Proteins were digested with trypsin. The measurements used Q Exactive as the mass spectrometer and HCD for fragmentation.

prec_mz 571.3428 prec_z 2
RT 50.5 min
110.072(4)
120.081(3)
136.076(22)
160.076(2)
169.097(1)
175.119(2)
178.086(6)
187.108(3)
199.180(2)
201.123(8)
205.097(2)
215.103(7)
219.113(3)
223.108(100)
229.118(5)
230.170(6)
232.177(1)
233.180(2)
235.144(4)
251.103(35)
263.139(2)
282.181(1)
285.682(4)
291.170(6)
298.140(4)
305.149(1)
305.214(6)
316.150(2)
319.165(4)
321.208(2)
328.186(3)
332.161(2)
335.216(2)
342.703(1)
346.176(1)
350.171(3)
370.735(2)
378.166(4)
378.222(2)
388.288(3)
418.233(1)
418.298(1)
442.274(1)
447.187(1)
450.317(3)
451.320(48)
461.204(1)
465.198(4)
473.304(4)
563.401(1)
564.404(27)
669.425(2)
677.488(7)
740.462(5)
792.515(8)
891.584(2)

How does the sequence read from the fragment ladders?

The precursor has m/z 571.3428 and charge 2+, which gives a neutral mass of 1140.671 Da.

With water plus a proton (19.018) as the starting point, the y ladder from the C-terminus reads:
y1 451.320: +432.302 = K(+304.21)
y2 564.404: +113.084 = L/I
y3 677.488: +113.084 = L/I
y4 792.515: +115.027 = D
y5 891.584: +99.069 = V
Remaining mass between the last y ion and MH+: 250.09 = a gap that could be S + Y

The b-ion series, read from the N-terminus, with a start of 1.007 (one proton):
b2 251.103: +250.096 = a gap that could be S + Y
b3 350.171: +99.068 = V
b4 465.198: +115.027 = D
Delta mass, final b ion to full peptide (MH+ minus water): 658.47 = a stretch of undetermined residues

So far the sequence reads (250.096 Da)VDLLK[TMTpro], with masses in place of the unread parts. Mass does not tell L from I, so L stands for either.

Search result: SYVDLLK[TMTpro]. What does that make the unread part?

The gap of 250.096 is SY, calculated 250.095.
The peptide's calculated mass is 1140.672 Da.

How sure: 95%
Fragment annotation: y1 451.320, y2 564.404, y3 677.488, y4 792.515, y5 891.584, b2 251.103, b3 350.171, b4 465.198, b3-H2O 332.161, b4-H2O 447.187, a2 223.108, internal VD-CO 187.108, internal DL-CO 201.123, internal VD 215.103, internal DL 229.118, internal YV-CO 235.144, internal YV 263.139, internal VDL 328.186, internal YVD 378.166, immonium Y 136.076, cleaved tag 305.214